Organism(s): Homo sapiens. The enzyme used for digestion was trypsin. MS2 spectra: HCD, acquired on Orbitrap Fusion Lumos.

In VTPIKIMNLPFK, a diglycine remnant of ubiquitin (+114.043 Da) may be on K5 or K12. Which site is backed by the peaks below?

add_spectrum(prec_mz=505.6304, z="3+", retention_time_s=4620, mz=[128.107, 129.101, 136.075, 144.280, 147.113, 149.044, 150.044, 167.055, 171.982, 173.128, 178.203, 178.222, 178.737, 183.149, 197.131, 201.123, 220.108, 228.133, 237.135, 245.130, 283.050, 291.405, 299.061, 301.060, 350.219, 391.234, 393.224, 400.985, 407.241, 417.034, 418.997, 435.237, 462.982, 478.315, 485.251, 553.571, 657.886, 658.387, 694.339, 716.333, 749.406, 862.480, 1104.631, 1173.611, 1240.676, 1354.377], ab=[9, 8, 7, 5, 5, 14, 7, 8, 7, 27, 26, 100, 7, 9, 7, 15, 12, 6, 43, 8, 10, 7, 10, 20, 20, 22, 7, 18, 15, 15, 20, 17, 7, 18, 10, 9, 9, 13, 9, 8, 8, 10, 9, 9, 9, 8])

On the basis of y3 at 391.234, y6 at 749.406 and y7 at 862.480, the site that fits is K5, not K12. Result: site K5, VTPIK[+114.0429]IMNLPFK.

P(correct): 0.99
Fragment annotation:
mz,ion
173.13,a2
391.23,y3
201.12,b2
658.39,y10++ isotope
862.48,y7
657.89,y10++
1104.63,y8
749.41,y6
129.10,y1-H2O
147.11,y1